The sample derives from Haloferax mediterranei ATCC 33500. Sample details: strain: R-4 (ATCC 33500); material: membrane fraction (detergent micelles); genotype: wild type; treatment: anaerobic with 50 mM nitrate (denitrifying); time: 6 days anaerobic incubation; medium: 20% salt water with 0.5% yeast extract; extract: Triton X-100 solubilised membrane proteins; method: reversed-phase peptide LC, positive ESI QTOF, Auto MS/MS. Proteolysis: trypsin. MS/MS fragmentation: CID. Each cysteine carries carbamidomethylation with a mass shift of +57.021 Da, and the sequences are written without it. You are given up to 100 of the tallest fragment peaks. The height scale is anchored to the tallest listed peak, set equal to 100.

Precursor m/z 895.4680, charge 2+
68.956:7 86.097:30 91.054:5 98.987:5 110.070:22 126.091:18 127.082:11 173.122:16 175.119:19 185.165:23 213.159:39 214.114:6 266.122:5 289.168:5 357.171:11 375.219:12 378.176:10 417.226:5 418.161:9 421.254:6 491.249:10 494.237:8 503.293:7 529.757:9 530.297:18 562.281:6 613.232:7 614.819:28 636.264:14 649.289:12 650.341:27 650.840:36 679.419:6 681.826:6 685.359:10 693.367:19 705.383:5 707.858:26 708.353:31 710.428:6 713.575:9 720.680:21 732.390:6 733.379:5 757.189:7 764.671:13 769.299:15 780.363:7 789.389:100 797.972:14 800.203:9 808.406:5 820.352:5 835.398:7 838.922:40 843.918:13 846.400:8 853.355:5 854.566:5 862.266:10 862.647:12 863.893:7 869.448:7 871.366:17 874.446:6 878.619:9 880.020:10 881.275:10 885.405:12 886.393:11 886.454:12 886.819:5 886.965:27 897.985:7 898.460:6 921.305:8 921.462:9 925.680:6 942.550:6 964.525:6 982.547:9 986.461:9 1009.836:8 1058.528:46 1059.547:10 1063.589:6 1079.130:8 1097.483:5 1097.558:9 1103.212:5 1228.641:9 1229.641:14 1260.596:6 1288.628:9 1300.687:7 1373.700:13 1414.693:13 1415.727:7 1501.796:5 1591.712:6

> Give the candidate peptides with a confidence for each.
IVYNAK[Carbamyl]HLDYLQNR
Probability: 0.90
Alternatives: n/a

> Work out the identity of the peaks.
y1 = 175.119 | y2 = 289.168 | y3 = 417.226 | y4 = 530.297 | y5 = 693.367 | y6 = 808.406 | y7 = 921.462 | y8 = 1058.528 | y9 = 1229.641 | y10 = 1300.687 | y10++ = 650.840 | y11 = 1414.693 | y11++ = 707.858 | y12++ = 789.389 | y13++ = 838.922 | b2 = 213.159 | b6 = 732.390 | b7 = 869.448 | b8 = 982.547 | b9 = 1097.558 | b11 = 1373.700 | b12 = 1501.796 | b8-H2O = 964.525 | a2 = 185.165 | parent-H2O++ = 886.454 | parent-NH3++ = 886.965 | imm. L/I = 86.097 | imm. H = 110.070

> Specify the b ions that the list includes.
b2, b6, b7, b8, b9, b11 and b12.